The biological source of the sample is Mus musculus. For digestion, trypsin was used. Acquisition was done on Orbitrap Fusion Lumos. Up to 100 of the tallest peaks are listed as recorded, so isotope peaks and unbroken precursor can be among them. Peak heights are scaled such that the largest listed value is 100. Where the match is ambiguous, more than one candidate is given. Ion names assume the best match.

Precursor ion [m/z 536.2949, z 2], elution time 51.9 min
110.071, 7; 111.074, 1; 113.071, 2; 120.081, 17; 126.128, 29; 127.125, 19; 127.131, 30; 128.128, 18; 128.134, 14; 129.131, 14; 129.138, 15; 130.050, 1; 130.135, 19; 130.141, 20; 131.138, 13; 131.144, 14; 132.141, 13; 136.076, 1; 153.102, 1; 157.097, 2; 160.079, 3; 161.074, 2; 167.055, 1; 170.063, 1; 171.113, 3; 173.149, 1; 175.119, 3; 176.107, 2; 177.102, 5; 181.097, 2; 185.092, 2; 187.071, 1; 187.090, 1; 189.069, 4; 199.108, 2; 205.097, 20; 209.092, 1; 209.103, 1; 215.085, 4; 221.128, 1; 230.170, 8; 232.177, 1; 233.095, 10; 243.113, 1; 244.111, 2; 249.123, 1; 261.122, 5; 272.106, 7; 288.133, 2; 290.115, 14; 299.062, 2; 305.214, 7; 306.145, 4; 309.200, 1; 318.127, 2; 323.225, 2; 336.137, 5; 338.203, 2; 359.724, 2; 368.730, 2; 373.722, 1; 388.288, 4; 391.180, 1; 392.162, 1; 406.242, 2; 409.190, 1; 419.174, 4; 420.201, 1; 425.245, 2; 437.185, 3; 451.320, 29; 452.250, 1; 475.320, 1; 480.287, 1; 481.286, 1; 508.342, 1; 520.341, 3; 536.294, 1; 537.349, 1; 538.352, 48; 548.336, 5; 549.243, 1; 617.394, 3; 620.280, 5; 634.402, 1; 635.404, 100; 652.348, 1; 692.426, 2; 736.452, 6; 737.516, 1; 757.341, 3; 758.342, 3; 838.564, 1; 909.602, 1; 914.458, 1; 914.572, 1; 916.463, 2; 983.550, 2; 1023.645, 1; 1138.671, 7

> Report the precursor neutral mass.
1070.575 Da, i.e. (m/z − 1.00728) × 2.

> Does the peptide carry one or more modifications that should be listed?
Yes, the peptide is modified: a TMTpro tag on K7.

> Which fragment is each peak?
451.32 is y1 | 538.35 is y2 | 635.40 is y3 | 736.45 is y4 | 368.73 is y4++ | 205.10 is b2 | 336.14 is b3 | 437.19 is b4 | 520.34 is y2-H2O | 617.39 is y3-H2O | 359.72 is y4-H2O++ | 425.25 is y5-H2O++ | 318.13 is b3-H2O | 419.17 is b4-H2O | 177.10 is a2 | 409.19 is a4 | 536.29 is prec++ | 157.10 is int(PS-CO) | 161.07 is int(GM-CO) | 171.11 is int(TP-CO) | 181.10 is int(TP-H2O) | 185.09 is int(PS) | 189.07 is int(GM) | 199.11 is int(TP) | 215.09 is int(MT-H2O) | 233.10 is int(MT) | 272.11 is int(GMT-H2O) | 290.12 is int(GMT) | 120.08 is imm F | 305.21 is intact tag | 126.13 is reporter | 127.13 is reporter | 127.13 is reporter | 128.13 is reporter | 128.13 is reporter | 129.13 is reporter | 129.14 is reporter | 130.14 is reporter | 130.14 is reporter | 131.14 is reporter | 131.14 is reporter | 132.14 is reporter

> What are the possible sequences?
FGMTPSK[TMTpro] [0.95]

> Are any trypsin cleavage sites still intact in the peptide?
Count: 0.

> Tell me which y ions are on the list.
y1, y2, y3 and y4.